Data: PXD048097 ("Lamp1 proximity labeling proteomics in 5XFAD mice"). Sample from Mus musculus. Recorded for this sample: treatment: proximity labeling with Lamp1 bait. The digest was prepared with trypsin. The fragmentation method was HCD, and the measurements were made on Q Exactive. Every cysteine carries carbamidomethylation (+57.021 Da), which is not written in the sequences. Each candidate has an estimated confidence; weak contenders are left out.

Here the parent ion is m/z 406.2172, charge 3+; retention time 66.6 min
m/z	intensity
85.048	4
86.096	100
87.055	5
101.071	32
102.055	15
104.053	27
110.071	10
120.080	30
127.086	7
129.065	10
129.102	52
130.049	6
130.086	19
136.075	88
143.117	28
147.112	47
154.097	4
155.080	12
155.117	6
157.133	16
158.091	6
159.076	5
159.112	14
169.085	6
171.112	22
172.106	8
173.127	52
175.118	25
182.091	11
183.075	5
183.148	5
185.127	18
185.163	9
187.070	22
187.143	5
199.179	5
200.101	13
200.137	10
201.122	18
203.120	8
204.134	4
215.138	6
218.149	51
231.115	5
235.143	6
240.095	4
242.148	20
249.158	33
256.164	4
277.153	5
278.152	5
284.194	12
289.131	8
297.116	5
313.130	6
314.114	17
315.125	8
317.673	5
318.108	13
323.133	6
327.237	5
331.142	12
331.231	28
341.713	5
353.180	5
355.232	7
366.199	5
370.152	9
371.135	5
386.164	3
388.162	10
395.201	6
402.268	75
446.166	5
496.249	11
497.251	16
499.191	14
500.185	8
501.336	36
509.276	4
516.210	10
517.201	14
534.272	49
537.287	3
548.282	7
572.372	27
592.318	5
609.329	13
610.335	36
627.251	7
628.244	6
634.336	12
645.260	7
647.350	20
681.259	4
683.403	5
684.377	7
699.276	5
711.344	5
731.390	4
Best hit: QAMGEQAVALAK (0.99)
Modifications: none; Observed mass: 1215.630 Da; Order taken from the database: Q1-A2
Assigned peaks: 86.10 (imm(L/I)); 101.07 (a1); 102.06 (imm(E)); 104.05 (imm(M)); 129.10 (y1-H2O); 130.09 (y1-NH3); 143.12 (int. AV-CO); 147.11 (y1); 157.13 (int. AL-CO); 159.08 (int. GE-CO); 171.11 (int. AV); 172.11 (a2); 182.09 (b2-H2O); 183.08 (b2-NH3); 185.13 (int. AL); 187.07 (int. GE); 200.10 (b2); 200.14 (y2-H2O); 201.12 (y2-NH3); 218.15 (y2); 242.15 (int. AVA); 256.16 (int. ALA); 284.19 (int. VAL); 297.12 (int. GEQ-H2O); 313.13 (b3-H2O); 314.11 (b3-NH3); 315.13 (int. GEQ); 318.11 (int. MGE); 331.14 (b3); 331.23 (y3); 355.23 (int. AVAL); 370.15 (b4-H2O); 371.14 (b4-NH3); 386.16 (int. GEQA); 388.16 (b4); 402.27 (y4); 446.17 (int. MGEQ); 499.19 (b5-H2O); 501.34 (y5); 517.20 (b5); 572.37 (y6); 627.25 (b6-H2O); 645.26 (b6); 683.40 (y7-NH3); 699.28 (b7-NH3)